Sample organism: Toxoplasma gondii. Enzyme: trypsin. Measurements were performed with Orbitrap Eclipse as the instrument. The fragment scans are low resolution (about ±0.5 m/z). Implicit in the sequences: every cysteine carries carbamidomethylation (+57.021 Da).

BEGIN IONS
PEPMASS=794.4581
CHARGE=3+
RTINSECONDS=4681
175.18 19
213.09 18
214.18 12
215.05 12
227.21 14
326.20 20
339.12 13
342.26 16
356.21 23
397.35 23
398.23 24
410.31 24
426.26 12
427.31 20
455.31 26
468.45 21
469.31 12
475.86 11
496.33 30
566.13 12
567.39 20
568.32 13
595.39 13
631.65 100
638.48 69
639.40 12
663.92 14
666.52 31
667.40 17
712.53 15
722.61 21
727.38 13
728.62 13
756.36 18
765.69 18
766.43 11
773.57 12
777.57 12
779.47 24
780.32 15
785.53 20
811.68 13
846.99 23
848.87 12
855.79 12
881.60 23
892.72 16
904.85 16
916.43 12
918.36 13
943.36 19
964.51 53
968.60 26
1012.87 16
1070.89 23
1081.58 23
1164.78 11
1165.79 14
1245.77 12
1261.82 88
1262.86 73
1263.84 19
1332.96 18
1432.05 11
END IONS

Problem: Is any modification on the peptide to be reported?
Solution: None to report.

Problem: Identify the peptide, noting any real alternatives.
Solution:
- AGLNVPEVAVVAPPVSPVPAKVDR [secure]

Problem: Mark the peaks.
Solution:
- 175.18: y1
- 356.21: b4
- 427.31: a5
- 455.31: b5
- 631.65: y12++
- 766.43: y15++ or y7-H2O
- 881.60: y8
- 964.51: y19++
- 968.60: y9
- 1070.89: y21++
- 1164.78: y11
- 1261.82: y12
- 1262.86: y12 iso1

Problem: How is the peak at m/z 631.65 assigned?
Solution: The signal at m/z 631.65 is annotated y12++: the last 12 residues (PPVSPVPAKVDR), charge 2+.

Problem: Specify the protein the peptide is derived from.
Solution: non-specific serine/threonine protein kinase (TGME49_229630, S8F350), residues 3963 to 3986.

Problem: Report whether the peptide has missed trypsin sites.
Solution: Count: 1. Location: after K21.

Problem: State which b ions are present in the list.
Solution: b4 and b5.